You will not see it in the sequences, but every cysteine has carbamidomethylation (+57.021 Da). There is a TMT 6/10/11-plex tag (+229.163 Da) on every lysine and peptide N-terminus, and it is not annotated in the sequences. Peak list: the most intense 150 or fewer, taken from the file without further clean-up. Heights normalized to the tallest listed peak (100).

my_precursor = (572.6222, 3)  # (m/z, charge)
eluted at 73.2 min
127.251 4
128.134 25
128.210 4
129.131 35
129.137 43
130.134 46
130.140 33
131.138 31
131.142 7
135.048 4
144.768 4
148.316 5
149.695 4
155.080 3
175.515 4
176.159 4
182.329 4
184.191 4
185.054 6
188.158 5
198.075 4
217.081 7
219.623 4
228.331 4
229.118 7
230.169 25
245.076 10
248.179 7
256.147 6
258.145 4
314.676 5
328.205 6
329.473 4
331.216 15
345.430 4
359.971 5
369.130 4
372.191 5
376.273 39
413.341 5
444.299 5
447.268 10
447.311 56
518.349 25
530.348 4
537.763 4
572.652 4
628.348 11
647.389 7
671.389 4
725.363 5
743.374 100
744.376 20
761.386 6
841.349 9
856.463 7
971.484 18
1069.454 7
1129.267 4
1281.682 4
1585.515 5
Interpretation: TLS[Phospho]DDLDEAAK (99%)
Modified residues: phosphorylation on S3; Monoisotopic mass: 1714.8432 Da; Error: +0.9 ppm; Bond coverage: 7 of 10; Species: Homo sapiens; Precursor neutral mass: 1714.845 Da; Stretches of unproven order: S3-D5, L6-D7
Annotated peaks:
| m/z | ion |
|---|---|
| 743.374 | b5-98 |
| 447.311 | y2 |
| 130.134 | tag reporter |
| 129.137 | tag reporter |
| 376.273 | y1 |
| 129.131 | tag reporter |
| 130.140 | tag reporter |
| 131.138 | tag reporter |
| 128.134 | tag reporter |
| 230.169 | cleaved tag |
| 518.349 | y3 |
| 744.376 | b5-98 13C |
| 971.484 | b7-98 |
| 331.216 | b1 |
| 628.348 | b4-98 |
| 245.076 | internal DE |
| 841.349 | b5 |
| 647.389 | y4 |
| 217.081 | internal DE-28 |
| 131.142 | tag reporter |
| 1069.454 | b7 |
| 229.118 | internal DL |
| 856.463 | b6-98 |
| 444.299 | b2 |

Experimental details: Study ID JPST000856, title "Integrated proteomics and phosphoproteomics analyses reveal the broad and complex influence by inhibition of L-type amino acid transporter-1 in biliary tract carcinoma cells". Sample organism: Homo sapiens. Sample conditions: strain: KKU-100; material: biliary tract cancer cells; extract: IMAC phosphopeptide enrichment. The proteins were cleaved with trypsin. Recorded on Q Exactive.